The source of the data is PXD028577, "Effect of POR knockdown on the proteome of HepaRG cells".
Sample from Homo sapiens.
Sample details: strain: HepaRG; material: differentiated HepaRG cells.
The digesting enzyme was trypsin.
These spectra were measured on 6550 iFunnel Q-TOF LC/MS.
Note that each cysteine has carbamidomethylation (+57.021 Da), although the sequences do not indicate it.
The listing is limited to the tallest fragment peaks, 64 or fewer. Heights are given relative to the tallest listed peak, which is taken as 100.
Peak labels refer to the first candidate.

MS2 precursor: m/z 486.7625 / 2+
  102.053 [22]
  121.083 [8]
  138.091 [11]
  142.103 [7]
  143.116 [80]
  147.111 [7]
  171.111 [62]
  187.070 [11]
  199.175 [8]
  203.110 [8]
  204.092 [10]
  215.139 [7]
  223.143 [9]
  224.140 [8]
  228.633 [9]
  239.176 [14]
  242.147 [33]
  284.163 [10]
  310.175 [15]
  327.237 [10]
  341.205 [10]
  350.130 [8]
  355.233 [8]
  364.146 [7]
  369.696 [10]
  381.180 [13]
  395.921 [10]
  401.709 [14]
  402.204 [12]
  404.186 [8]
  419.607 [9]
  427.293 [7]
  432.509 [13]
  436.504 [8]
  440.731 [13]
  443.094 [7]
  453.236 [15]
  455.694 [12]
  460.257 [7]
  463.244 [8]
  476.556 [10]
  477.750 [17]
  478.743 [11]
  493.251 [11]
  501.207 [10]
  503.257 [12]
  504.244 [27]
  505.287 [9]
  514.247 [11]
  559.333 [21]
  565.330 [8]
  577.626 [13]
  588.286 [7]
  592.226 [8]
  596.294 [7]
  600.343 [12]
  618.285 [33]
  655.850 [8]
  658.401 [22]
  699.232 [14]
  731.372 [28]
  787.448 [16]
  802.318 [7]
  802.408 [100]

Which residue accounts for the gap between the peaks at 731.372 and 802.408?
gap=71.036; residue=alanine (A); residue mass=71.037

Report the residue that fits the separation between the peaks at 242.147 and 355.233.
The two peaks differ by 113.086; this matches leucine or isoleucine (L/I), residue mass 113.084.

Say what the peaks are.
* 147.111 = y1
* 503.257 = y5
* 618.285 = y6
* 731.372 = y7
* 802.408 = y8
* 401.709 = y8++
* 171.111 = b2
* 242.147 = b3
* 355.233 = b4
* 224.140 = b3-H2O
* 143.116 = a2
* 327.237 = a4
* 477.750 = parent-H2O++

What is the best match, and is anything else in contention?
GIALDPAMGK
Conf.: confident, 99%

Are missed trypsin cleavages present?
Missed sites: 0.